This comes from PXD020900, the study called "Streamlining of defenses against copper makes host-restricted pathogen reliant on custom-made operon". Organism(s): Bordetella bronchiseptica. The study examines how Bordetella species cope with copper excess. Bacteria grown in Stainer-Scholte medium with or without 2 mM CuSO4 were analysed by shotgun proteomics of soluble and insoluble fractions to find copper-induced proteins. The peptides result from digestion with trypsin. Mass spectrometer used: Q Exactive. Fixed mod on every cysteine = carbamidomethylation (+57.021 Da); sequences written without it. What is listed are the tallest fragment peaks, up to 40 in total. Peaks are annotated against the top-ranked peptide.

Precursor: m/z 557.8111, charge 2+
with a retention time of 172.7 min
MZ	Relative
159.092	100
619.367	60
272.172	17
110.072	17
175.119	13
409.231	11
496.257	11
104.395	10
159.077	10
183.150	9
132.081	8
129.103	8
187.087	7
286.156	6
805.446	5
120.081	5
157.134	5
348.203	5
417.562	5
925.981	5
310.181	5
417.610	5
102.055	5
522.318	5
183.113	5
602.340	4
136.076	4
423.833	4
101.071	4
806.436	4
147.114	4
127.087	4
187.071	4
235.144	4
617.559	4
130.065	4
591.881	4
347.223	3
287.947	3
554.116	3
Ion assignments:
175.12	y1 +R
272.17	y2 +P
409.23	y3 +H
522.32	y4 +L
619.37	y5 +P
805.45	y6 +W
310.18	b3 +(-17.03)-QVV
496.26	b4 +W
602.34	y5-17
183.11	a2
286.16	VW internal
348.20	PLH internal
101.07	imm(Q)
110.07	imm(H)
159.09	imm(W)
Sequences that fit:
1. (-17.03)-QVVWPLHPR (confidence 0.99)
Calculated monoisotopic mass: 1113.6083 Da
Error: -0.6 ppm
Intensity explained: 67%
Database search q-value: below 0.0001
Species: Bordetella bronchiseptica
Observed mass: 1113.608 Da
Residues whose order the peaks leave open: Q1-V3